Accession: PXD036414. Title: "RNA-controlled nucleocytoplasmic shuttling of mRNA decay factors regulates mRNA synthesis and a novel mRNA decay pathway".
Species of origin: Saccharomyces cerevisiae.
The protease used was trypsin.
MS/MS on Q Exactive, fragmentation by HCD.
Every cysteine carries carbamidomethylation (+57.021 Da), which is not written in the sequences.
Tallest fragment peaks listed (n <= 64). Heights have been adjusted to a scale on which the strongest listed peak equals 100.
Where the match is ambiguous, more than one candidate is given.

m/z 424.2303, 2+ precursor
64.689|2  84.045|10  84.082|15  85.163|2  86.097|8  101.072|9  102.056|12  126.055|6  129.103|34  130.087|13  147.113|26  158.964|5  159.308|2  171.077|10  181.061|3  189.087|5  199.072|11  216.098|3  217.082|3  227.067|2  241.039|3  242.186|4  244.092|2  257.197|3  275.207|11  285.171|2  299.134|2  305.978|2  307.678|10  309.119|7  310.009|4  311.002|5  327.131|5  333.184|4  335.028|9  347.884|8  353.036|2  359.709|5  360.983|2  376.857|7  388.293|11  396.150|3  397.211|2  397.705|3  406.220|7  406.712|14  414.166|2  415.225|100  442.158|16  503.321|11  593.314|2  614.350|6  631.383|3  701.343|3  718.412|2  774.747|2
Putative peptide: ESQDLKK
Match confidence: secure
Modified residues: none | Elemental formula: C35H62N10O14 | Calculated mass: 846.4447 Da | Intensity explained: 74% | Backbone bonds with an ion: 6 of 6 | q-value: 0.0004 | Organism: Saccharomyces cerevisiae | Neutral mass: 846.446 Da | Residues the ladder does not order: none
Matched peaks: imm E-H2O (84.045); imm K-NH3 (84.082); imm L/I (86.097); imm Q (101.072); a1 (102.056); y1-H2O (129.103); y1-NH3 (130.087); y1 (147.113); a2 (189.087); b2-H2O (199.072); internal-SQ (216.098); b2 (217.082); internal-LK (242.186); internal-QD (244.092); y2-H2O (257.197); y2 (275.207); y5-NH3²⁺ (307.678); b3-H2O (327.131); y6²⁺ (359.709); y3 (388.293); precursor-H2O²⁺ (415.225); b4-H2O (442.158); y4 (503.321); y5-NH3 (614.350); y5 (631.383); b6 (701.343); y6 (718.412)